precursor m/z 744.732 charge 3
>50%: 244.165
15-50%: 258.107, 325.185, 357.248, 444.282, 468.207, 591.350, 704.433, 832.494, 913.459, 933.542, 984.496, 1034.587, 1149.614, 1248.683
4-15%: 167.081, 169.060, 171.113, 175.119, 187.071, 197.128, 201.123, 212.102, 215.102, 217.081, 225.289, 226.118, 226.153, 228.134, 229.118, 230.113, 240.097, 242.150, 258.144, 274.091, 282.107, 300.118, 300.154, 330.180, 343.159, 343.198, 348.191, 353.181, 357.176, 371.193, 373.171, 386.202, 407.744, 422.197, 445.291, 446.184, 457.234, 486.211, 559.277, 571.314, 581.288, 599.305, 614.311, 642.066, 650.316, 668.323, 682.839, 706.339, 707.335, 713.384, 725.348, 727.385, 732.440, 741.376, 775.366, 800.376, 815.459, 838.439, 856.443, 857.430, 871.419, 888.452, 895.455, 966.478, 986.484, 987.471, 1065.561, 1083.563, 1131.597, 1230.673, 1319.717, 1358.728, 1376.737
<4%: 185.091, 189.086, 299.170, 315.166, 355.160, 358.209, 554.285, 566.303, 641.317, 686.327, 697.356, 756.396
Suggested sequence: EGALDLSGLGAVDTTQLFSLPK - very strong
Modified residues: none | Molecular formula: C99H162N24O34 | Explained intensity: 78% | Backbone bonds with an ion: 18 of 21 | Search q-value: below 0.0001 | Residues the ladder does not order: E1-G2, G8-L9, P21-K22
Explained peaks:
169.060 b2-H2O
171.113 internal-GL
187.071 b2
189.086 internal-DT-CO
201.123 internal-LS
215.102 internal-VD
217.081 internal-DT
226.153 y2-H2O
228.134 internal-GLG
229.118 internal-LD
230.113 a3
240.097 b3-H2O
242.150 internal-QL
244.165 y2
258.107 b3
258.144 internal-LSG
299.170 internal-GLGA
300.154 internal-ALD
315.166 internal-SGLG
330.180 internal-LFS-H2O
343.159 internal-GAVD
343.198 a4
348.191 internal-LFS
353.181 b4-H2O
357.176 internal-GALD
357.248 y3
371.193 b4
373.171 internal-DLSG
407.744 y7-H2O²⁺
444.282 y4
446.184 internal-DTTQ
468.207 b5-H2O
486.211 b5
566.303 y10-H2O²⁺
581.288 b6-H2O
591.350 y5
599.305 b6
668.323 b7-H2O
686.327 b7
704.433 y6
725.348 b8-H2O
815.459 y7-NH3
832.494 y7
838.439 b9-H2O
856.443 b9
895.455 b10-H2O
913.459 b10
933.542 y8
966.478 b11-H2O
984.496 b11
1034.587 y9
1065.561 b12-H2O
1083.563 b12
1131.597 y10-H2O
1149.614 y10
1230.673 y11-H2O
1248.683 y11
1319.717 y12
1358.728 y13-H2O
1376.737 y13

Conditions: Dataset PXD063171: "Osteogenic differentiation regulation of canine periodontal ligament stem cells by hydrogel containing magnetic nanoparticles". The sample originates from Canis lupus lupus. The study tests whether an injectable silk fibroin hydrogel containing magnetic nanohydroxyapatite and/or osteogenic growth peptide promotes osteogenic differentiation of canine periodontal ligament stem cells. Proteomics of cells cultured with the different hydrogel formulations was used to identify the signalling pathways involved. Sample conditions: material: periodontal ligament stem cells. Enzymatic digestion was performed using trypsin. The instrument was Q Exactive.